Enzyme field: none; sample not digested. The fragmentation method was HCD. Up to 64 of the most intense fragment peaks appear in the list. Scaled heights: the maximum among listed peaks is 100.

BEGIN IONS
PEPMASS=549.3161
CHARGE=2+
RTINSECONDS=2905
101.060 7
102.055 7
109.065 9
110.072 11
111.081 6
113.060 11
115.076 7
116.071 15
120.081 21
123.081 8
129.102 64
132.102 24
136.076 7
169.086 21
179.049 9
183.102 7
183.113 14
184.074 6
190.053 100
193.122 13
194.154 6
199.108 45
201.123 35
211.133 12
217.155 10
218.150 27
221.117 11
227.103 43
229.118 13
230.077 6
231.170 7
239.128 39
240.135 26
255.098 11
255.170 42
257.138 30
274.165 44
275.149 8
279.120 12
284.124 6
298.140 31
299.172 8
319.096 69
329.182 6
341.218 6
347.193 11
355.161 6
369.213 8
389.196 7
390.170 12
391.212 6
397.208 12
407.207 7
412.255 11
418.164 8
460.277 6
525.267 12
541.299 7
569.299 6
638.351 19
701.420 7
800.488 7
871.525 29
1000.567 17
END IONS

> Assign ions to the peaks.
  102.055 imm(E)
  199.108 a2
  201.123 y2-NH3
  218.150 y2
  227.103 b2
  298.140 b3
  299.172 int. AVQ
  329.182 y3-H2O
  341.218 int. VQL
  347.193 y3
  369.213 a4
  397.208 b4
  412.255 int. AVQL
  460.277 y4
  525.267 b5
  638.351 b6
  701.420 y6
  800.488 y7
  871.525 y8
  1000.567 y9

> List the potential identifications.
* PEAVQLIEKA | confident, 99%

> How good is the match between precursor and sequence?
The m/z calculates to 549.3137, so the error is +4.4 ppm.

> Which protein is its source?
Gamma-soluble NSF attachment protein (Napg, Q9CWZ7), residues 92 to 101.

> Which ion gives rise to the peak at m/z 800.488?
mz=800.488; ion=y7; description=the last 7 residues (VQLIEKA), charge 1+

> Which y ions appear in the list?
y2, y3, y4, y6, y7, y8 and y9.